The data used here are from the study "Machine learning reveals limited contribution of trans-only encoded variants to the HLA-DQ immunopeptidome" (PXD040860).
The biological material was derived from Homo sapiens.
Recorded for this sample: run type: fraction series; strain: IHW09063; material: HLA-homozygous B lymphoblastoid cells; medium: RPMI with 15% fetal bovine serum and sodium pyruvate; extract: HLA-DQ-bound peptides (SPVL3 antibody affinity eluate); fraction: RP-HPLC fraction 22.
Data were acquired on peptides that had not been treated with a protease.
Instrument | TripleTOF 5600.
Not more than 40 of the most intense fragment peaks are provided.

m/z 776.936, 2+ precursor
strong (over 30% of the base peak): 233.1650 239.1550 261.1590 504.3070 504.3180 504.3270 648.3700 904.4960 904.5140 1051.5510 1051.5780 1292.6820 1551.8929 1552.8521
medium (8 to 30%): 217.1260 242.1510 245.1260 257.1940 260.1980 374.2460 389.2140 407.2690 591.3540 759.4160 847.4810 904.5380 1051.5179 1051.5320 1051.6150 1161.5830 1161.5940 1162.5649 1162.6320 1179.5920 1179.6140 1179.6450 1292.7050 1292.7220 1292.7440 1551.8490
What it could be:
* MEKIFVRLEM(+15.99)KI (0.90)
Chemical formula: C70H121N17O18S2
Intensity explained: 14%
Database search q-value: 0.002
Taxon: Homo sapiens
Order taken from the database: M1-I4, V6-R7, L8-M10, K11-I12
Peaks accounted for: {"260.1980": "y2", "904.5140": "b7", "904.5380": "y7", "1051.6150": "y8", "1552.8521": "parent"}